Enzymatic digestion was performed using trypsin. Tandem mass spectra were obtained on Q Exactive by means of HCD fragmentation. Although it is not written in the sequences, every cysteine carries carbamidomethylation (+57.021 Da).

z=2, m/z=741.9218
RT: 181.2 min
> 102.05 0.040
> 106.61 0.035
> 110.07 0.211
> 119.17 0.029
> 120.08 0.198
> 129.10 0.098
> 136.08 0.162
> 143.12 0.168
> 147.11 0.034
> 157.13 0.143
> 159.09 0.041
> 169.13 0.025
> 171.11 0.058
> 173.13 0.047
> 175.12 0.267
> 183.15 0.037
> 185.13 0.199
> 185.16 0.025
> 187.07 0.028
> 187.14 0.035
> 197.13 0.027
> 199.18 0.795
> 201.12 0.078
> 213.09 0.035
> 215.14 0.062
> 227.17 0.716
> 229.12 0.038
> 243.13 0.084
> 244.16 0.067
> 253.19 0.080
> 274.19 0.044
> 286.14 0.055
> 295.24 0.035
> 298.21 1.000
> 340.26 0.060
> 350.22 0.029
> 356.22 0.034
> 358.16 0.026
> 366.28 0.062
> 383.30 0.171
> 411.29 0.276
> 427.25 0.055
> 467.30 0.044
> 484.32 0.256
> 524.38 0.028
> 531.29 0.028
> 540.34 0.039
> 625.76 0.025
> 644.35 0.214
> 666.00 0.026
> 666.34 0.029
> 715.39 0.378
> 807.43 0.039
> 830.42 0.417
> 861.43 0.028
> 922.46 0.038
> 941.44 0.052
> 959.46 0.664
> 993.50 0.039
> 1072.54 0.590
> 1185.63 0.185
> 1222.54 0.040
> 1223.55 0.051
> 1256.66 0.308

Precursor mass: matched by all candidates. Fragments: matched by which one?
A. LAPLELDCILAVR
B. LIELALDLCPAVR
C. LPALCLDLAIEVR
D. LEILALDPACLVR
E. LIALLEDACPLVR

E, namely LIALLEDACPLVR. Matching the b and y ions to the spectrum gives 3 for A, 8 for B, 2 for C, 7 for D and 14 for E.

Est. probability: 0.99
Fragment assignments: [(175.12, "y1"), (274.19, "y2"), (484.32, "y4"), (644.35, "y5"), (715.39, "y6"), (830.42, "y7"), (959.46, "y8"), (1072.54, "y9"), (1185.63, "y10"), (1256.66, "y11"), (227.17, "b2"), (298.21, "b3"), (411.29, "b4"), (524.38, "b5"), (467.30, "y4-NH3"), (941.44, "y8-H2O"), (199.18, "a2"), (383.30, "a4"), (157.13, "int. IA-CO"), (185.13, "int. IA"), (187.07, "int. DA"), (215.14, "int. LE-CO"), (243.13, "int. LE"), (356.22, "int. LLE"), (358.16, "int. LED"), (427.25, "int. ALLE"), (102.05, "E immonium")]